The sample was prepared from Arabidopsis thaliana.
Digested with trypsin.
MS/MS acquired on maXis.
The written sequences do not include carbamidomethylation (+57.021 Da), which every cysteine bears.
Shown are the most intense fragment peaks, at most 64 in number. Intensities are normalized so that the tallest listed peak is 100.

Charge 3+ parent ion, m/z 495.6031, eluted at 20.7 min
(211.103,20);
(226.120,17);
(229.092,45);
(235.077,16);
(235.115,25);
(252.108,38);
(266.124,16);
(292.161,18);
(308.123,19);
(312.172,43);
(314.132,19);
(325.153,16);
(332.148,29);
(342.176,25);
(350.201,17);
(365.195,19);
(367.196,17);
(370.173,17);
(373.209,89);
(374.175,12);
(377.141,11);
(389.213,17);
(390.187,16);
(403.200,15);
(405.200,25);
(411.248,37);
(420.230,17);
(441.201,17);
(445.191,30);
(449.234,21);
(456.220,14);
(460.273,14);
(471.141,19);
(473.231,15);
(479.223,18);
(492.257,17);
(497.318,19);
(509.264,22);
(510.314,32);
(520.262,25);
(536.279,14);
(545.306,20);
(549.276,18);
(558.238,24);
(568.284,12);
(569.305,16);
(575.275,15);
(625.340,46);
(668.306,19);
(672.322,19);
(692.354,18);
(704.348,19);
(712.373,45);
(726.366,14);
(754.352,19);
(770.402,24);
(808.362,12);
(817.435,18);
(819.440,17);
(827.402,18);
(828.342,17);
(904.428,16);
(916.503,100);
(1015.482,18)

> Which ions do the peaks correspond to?
y3 +PEK (373.209) | y6 +HGH (704.348) | y7 +L (817.435) | y8 +V (916.503) | b3 +NIN (342.176) | b4 +N (456.220) | b5 +I (569.305) | y4-H2O (492.257) | y5-H2O (549.276) | b3-NH3 (325.153) | internal HGH (332.148)

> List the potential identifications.
NINNIVLHGHPEK
Posterior probability: 0.99